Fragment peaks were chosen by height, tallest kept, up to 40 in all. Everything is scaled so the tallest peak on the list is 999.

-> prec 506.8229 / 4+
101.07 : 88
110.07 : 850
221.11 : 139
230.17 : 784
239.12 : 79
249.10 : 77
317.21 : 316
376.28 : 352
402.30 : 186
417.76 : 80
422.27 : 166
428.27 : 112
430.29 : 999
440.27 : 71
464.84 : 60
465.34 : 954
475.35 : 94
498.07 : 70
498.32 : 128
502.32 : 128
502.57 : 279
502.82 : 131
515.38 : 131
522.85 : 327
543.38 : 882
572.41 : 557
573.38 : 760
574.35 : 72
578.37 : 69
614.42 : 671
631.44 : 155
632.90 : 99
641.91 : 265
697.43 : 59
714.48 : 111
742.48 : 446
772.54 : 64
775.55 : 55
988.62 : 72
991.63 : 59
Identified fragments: 376.28 y1 +K[+229.1629] | 475.35 y2 +V | 572.41 y3 +P | 465.34 y4++ +K[+229.1629] | 522.85 y5++ +D | 573.38 y6++ +T | 641.91 y7++ +H | 428.27 y7+++ | 317.21 b1 +[+229.1629]-S | 430.29 b2 +L | 543.38 b3 +I | 614.42 b4 +A | 742.48 b5 +Q | 440.27 b6++ +H | 632.90 y7-H2O++ | 697.43 y8-NH3++ | 402.30 a2 | 515.38 a3 | 714.48 a5 | 502.32 parent-H2O++++ | 502.57 parent-NH3++++ | 221.11 internal HT-H2O | 239.12 internal HT | 574.35 internal TDK[+229.1629] | 101.07 immonium Q | 110.07 immonium H | 230.17 cleaved tag | 502.82 parent-NH3++++ 13C
Best hit: [+229.1629]-SLIAQHTDK[+229.1629]PVK[+229.1629]
Reliability: 0.99
Molecular formula: C83[13C]12H161N20[15N]3O24
Calculated mass: 2023.2398 Da
Mass error: +11.2 ppm
Bond coverage: 11 of 11
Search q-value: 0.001
Source protein: Beta-lactamase domain protein (Dhaf_0271, B8G0S0)
Position in protein: 67-78
Stretches of unproven order: none

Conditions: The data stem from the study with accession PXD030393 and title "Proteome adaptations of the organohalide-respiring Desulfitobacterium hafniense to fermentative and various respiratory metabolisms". The analysed material came from Desulfitobacterium hafniense DCB-2. Recorded for this sample: strain: DCB-2; material: cells; extract: OFF-Gel peptide fraction; fraction: 11. The proteins underwent trypsin digestion. Fragmentation by HCD; spectra measured on Orbitrap Fusion Lumos.